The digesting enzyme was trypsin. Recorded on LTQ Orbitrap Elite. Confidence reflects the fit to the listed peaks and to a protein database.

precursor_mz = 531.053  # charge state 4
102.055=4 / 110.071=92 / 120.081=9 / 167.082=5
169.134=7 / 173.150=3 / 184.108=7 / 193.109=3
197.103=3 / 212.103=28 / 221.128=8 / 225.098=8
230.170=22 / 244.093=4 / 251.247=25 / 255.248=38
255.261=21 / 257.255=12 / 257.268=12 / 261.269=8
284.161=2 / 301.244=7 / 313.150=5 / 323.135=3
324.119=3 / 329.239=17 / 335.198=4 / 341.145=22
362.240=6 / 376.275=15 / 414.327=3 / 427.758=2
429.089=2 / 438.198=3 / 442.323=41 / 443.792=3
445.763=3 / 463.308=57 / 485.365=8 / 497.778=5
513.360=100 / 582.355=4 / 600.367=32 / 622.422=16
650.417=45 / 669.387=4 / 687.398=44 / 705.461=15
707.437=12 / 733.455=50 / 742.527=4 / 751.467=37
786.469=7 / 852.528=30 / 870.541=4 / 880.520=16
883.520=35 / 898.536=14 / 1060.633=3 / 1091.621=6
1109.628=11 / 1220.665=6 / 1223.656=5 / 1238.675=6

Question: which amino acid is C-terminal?
K, lysine.

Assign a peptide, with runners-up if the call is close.
[+229.1629]-VLAHTFPNEPVSHSK[+229.1629] - 0.99

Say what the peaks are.
b(3) at 513.360; H immonium at 110.071; y(2) at 463.308; b(5)-H2O at 733.455; b(4) at 650.417; y(4) at 687.398; b(2) at 442.323; b(5) at 751.467; y(6) at 883.520; y(3) at 600.367; int(PN) at 212.103; int(PNE) at 341.145; tag ion at 230.170; b(1) at 329.239; b(6)-H2O at 880.520; a(4) at 622.422; y(1) at 376.275; b(6) at 898.536; b(8) at 1109.628; F immonium at 120.081; int(SH) at 225.098; a(3) at 485.365; y(5) at 786.469; a(1) at 301.244; int(PN-CO) at 184.108; b(8)-H2O at 1091.621; b(9)-H2O at 1220.665; b(9) at 1238.675; y(9) at 1223.656; y(7)-H2O(2+) at 497.778; int(NE) at 244.093; y(3)-H2O at 582.355; a(6) at 870.541; y(4)-H2O(2+) at 335.198; E immonium at 102.055; y(4)-H2O at 669.387; int(SH-CO) at 197.103; a(2) at 414.327; int(PNE-H2O) at 323.135; int(PNEP) at 438.198; int(PVS) at 284.161

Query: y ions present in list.
y1, y2, y3, y4, y5, y6 and y9.

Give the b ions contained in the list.
b1, b2, b3, b4, b5, b6, b8 and b9.